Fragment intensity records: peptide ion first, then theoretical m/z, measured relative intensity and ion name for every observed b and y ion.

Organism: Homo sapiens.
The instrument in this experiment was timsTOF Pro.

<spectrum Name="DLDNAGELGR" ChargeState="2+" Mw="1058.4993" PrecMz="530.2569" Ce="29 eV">
<mz>531.289 716.369 602.326 831.396 229.118 344.145 458.188 232.140 529.225 345.224 474.267 586.247</mz>
<intensity>100 71 42 32 24 24 18 17 16 15 11 9</intensity>
<label>"y(5)" "y(7)" "y(6)" "y(8)" "b(2)" "b(3)" "b(4)" "y(2)" "b(5)" "y(3)" "y(4)" "b(6)"</label>
</spectrum>

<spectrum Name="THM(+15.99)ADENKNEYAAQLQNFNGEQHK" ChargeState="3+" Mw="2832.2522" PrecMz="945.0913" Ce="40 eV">
<mz>866.883 572.213 710.794 945.940 487.228 239.114 607.799 707.347 1211.522 824.397 973.449 1189.044 412.230 593.743 701.256 529.222 1131.530 742.866 930.913 1101.507 598.294 1298.080 675.275 810.341 859.406 746.312 712.337 1224.562 1484.724 386.149 541.273 1420.580 671.829 1214.591 284.172 943.394 1342.650</mz>
<intensity>100 69 69 64 56 54 52 52 52 51 48 48 43 43 43 41 41 39 38 37 34 34 31 26 20 15 15 15 9 8 8 8 8 8 7 7 7</intensity>
<label>"b(15)^2" "b(5)" "b(12)^2" "y(16)^2" "y(8)^2" "b(2)" "y(10)^2" "y(12)^2" "b(21)^2" "y(14)^2" "y(8)" "y(20)^2" "y(3)" "b(10)^2" "b(6)" "b(9)^2" "y(19)^2" "y(13)^2" "b(16)^2" "y(9)" "y(5)" "y(22)^2" "b(11)^2" "b(14)^2" "y(7)" "b(13)^2" "y(6)" "y(21)^2" "y(13)" "b(3)" "y(4)" "b(12)" "y(11)^2" "y(10)" "y(2)" "b(8)" "y(11)"</label>
</spectrum>

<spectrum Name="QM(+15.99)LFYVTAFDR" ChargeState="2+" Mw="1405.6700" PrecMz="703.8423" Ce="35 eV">
<mz>609.299 708.367 871.431 536.254 1018.499 1131.583 276.101 290.146 389.185 699.317 437.214 798.385 508.251</mz>
<intensity>100 58 49 41 38 35 32 26 21 18 15 15 15</intensity>
<label>"y(5)" "y(6)" "y(7)" "b(4)" "y(8)" "y(9)" "b(2)" "y(2)" "b(3)" "b(5)" "y(3)" "b(6)" "y(4)"</label>
</spectrum>

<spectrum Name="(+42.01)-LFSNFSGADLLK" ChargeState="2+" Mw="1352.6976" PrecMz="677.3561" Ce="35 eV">
<mz>373.281 504.245 488.308 303.170 964.510 703.398 390.202 616.366 850.467 559.345 1051.542 260.197 795.367 1198.610 651.314</mz>
<intensity>100 90 89 77 64 58 57 56 51 47 46 41 28 28 14</intensity>
<label>"y(3)" "b(4)" "y(4)" "b(2)" "y(9)" "y(7)" "b(3)" "y(6)" "y(8)" "y(5)" "y(10)" "y(2)" "b(7)" "y(11)" "b(5)"</label>
</spectrum>

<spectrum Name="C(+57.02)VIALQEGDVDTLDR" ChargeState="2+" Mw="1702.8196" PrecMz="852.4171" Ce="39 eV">
<mz>444.228 260.106 373.190 1260.607 685.370 890.421 290.146 557.312 504.278 833.400 814.413 718.373 1147.523 1331.644 403.230 619.305 1019.464 1444.728 986.461</mz>
<intensity>100 97 90 82 74 64 55 52 44 41 40 40 40 40 33 25 24 17 9</intensity>
<label>"b(4)" "b(2)" "b(3)" "y(11)" "b(6)" "y(8)" "y(2)" "b(5)" "y(4)" "y(7)" "b(7)" "y(6)" "y(10)" "y(12)" "y(3)" "y(5)" "y(9)" "y(13)" "b(9)"</label>
</spectrum>

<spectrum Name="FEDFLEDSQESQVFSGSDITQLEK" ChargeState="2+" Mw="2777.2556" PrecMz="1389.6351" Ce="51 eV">
<mz>618.346 392.145 1554.659 517.298 389.239 896.367 990.510 652.298 1077.542 846.457 781.340 1111.458 1323.679 1224.611 1240.500</mz>
<intensity>100 88 83 79 66 64 64 61 60 49 39 32 32 17 14</intensity>
<label>"y(5)" "b(3)" "b(13)" "y(4)" "y(3)" "b(7)" "y(9)" "b(5)" "y(10)" "y(7)" "b(6)" "b(9)" "y(12)" "y(11)" "b(10)"</label>
</spectrum>

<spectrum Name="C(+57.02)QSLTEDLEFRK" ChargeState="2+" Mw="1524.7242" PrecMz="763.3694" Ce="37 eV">
<mz>376.129 692.409 289.096 1037.526 579.325 590.260 807.436 936.479 303.214 450.282 489.213 1150.610 834.330 947.414 1237.642 1076.456 1365.701 719.303 1223.525</mz>
<intensity>100 68 60 46 45 37 37 29 25 25 24 22 13 13 12 11 9 8 3</intensity>
<label>"b(3)" "y(5)" "b(2)" "y(8)" "y(4)" "b(5)" "y(6)" "y(7)" "y(2)" "y(3)" "b(4)" "y(9)" "b(7)" "b(8)" "y(10)" "b(9)" "y(11)" "b(6)" "b(10)"</label>
</spectrum>

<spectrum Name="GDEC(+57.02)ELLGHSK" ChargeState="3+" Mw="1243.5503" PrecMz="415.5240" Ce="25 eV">
<mz>783.436 654.393 541.309 428.225 327.700 234.145 943.467 371.204 591.172</mz>
<intensity>100 70 68 63 55 48 45 40 29</intensity>
<label>"y(7)" "y(6)" "y(5)" "y(4)" "y(6)^2" "y(2)" "y(8)" "y(3)" "b(5)"</label>
</spectrum>

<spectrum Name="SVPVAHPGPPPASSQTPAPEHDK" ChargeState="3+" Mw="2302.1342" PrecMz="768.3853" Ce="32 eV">
<mz>705.362 755.886 598.781 397.196 1059.024 447.719 1010.498 793.384 555.265 1281.659 454.266 842.452 625.294 808.389 779.878 1022.490 688.378 894.432 1267.591 856.916</mz>
<intensity>100 74 73 72 63 59 55 53 52 44 42 42 40 39 38 35 26 22 10 9</intensity>
<label>"b(15)^2" "b(16)^2" "y(11)^2" "y(7)^2" "y(21)^2" "y(8)^2" "y(20)^2" "y(7)" "y(10)^2" "b(14)" "b(5)" "b(9)" "y(5)" "y(16)^2" "y(15)^2" "y(9)" "b(7)" "y(8)" "y(12)" "y(17)^2"</label>
</spectrum>

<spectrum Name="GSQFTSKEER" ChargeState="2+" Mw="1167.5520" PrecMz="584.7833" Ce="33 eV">
<mz>749.379 648.331 561.299 896.447 521.235 1024.506</mz>
<intensity>100 90 78 50 42 22</intensity>
<label>"y(6)" "y(5)" "y(4)" "y(7)" "b(5)" "y(8)"</label>
</spectrum>

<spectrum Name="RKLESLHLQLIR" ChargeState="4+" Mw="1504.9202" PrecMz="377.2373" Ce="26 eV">
<mz>390.248 529.346 285.203 642.430 401.287 614.362 727.446 288.203 527.330 489.298 892.573 432.756 779.489 264.169</mz>
<intensity>100 88 86 84 82 81 68 67 62 60 50 36 29 23</intensity>
<label>"y(6)^2" "y(4)" "b(2)" "y(5)" "y(3)" "b(5)" "b(6)" "y(2)" "b(4)" "b(8)^2" "y(7)" "b(7)^2" "y(6)" "b(4)^2"</label>
</spectrum>